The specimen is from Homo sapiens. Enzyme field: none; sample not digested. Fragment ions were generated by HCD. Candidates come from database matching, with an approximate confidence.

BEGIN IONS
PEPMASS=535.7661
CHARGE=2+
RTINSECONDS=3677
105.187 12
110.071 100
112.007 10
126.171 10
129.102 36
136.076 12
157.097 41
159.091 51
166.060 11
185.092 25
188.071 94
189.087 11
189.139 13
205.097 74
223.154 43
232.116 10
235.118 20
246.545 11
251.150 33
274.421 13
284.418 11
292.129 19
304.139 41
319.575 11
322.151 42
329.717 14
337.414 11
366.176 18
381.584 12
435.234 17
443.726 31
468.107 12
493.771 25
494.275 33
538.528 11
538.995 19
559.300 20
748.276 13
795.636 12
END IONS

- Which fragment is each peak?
  110.071 immonium H, 157.097 a2, 159.091 immonium W, 185.092 b2, 189.087 int TS, 205.097 y1, 223.154 int HL-CO, 235.118 int PH, 251.150 int HL, 292.129 y2, 304.139 b3-H2O, 322.151 b3, 366.176 int HLD, 435.234 b4, 443.726 y7²⁺, 494.275 int HLDK

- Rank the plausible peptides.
  SPHLDKTSW
Estimated probability: 98%
Other candidates: nothing close